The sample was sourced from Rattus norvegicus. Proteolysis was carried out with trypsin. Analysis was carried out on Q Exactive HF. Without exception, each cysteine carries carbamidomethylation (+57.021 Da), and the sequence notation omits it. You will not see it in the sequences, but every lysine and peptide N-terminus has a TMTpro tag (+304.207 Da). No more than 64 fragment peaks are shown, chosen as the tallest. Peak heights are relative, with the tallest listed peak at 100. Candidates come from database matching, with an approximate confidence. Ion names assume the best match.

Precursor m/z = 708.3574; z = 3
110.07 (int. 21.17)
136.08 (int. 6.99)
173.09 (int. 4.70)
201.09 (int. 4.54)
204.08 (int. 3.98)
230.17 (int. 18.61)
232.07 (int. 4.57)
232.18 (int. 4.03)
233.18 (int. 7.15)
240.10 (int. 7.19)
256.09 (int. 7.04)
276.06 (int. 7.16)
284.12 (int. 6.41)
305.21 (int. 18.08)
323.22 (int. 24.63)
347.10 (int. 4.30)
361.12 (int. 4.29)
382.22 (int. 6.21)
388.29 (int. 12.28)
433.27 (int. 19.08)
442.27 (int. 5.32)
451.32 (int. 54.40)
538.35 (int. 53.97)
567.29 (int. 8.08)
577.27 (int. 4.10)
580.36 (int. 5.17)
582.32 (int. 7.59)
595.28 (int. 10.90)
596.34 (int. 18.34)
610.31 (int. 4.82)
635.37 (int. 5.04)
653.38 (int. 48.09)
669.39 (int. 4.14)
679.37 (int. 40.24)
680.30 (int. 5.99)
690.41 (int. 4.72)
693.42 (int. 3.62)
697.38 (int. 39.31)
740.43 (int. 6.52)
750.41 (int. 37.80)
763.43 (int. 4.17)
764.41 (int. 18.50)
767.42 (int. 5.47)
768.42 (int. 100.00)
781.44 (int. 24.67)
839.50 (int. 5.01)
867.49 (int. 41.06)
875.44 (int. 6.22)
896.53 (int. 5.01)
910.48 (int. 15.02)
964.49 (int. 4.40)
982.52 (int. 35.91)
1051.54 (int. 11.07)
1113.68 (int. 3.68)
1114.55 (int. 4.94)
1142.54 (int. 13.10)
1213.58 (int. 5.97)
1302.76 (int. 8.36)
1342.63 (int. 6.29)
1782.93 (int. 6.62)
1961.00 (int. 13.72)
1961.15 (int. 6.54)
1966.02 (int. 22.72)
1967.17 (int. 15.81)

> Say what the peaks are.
{"136.08": "Imm-Y", "173.09": "internal-TA", "201.09": "internal-AE", "204.08": "internal-CA-CO", "232.07": "internal-CA", "276.06": "internal-DC", "305.21": "intact tag", "347.10": "internal-DCA", "361.12": "internal-CAE", "382.22": "y4-H2O^2", "433.27": "b1", "451.32": "y1", "538.35": "y2", "596.34": "b2", "635.37": "y3-H2O", "653.38": "y3", "669.39": "a3", "679.37": "b3-H2O", "697.38": "b3", "740.43": "a4", "750.41": "b4-H2O", "763.43": "y4-H2O", "764.41": "y4-NH3", "768.42": "b4", "781.44": "y4", "839.50": "a5", "867.49": "b5", "910.48": "y5", "982.52": "b6", "1114.55": "a7", "1142.54": "b7", "1213.58": "b8", "1342.63": "b9"}

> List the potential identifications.
1. QYTAVDCAEQDSK [secure, 99%]

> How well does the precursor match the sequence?
The error is +0.3 ppm relative to the theoretical m/z of 708.3572.

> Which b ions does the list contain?
b1, b2, b3, b4, b5, b6, b7, b8 and b9.

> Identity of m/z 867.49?
It is b5 at m/z 867.49: the first 5 residues (QYTAV), charge 1+.